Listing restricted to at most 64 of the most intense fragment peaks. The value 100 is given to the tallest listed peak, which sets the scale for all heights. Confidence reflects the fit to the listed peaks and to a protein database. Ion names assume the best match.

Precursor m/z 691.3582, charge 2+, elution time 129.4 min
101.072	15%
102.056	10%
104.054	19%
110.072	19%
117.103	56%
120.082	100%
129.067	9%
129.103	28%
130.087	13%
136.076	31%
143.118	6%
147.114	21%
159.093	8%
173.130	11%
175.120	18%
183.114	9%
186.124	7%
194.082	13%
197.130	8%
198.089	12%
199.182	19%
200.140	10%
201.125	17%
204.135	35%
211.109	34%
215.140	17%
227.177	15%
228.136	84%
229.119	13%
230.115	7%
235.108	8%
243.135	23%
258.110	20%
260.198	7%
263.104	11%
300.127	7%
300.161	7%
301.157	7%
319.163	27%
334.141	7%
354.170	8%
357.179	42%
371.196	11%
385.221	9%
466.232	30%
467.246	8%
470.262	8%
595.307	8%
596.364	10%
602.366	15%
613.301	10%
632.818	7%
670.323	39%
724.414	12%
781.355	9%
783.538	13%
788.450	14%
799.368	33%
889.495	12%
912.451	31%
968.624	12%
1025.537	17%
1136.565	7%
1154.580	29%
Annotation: 147.114 y1 +K, 204.135 y2 +G, 319.163 y3 +D, 466.232 y4 +F, 613.301 y5 +F, 670.323 y6 +G, 799.368 y7 +E, 912.451 y8 +L, 1025.537 y9 +L, 1154.580 y10 +E, 228.136 b2 +VQ, 357.179 b3 +E, 470.262 b4 +L, 129.103 y1-H2O, 130.087 y1-NH3, 186.124 y2-H2O, 781.355 y7-H2O, 1136.565 y10-H2O, 632.818 y11-H2O++, 211.109 b2-NH3, 200.140 a2, 199.182 int LL-CO, 215.140 int EL-CO, 227.177 int LL, 230.115 int QE-CO, 235.108 int FD-CO, 243.135 int EL, 258.110 int QE, 263.104 int FD, 334.141 int EGF, 371.196 int QEL, 101.072 imm(Q), 102.056 imm(E), 120.082 imm(F)
Candidate: VQELLEGFFDGK
Conf.: 99%
Lower-ranked matches: nothing close
Modifications: none; Formula: C64H96N14O20; Monoisotopic mass: 1380.6925 Da; Matched intensity: 66%; Protein: Endoplasmic reticulum chaperone BIP (KAR2, A0A1D8PG96); Protein's organism: Candida albicans; Measured neutral mass: 1380.702 Da

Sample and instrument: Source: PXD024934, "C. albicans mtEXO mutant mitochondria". Sample from Candida albicans. The study examines how loss of the main mitochondrial RNA-degrading complex (mtEXO) changes the mitochondrial proteome of Candida albicans. Proteins from mitochondria isolated from mutant and control strains were compared by LC-MS/MS. Recorded for this sample: material: isolated mitochondria; extract: FASP trypsin digest. Digested with trypsin. Fragmentation: HCD; instrument: LTQ Orbitrap Elite.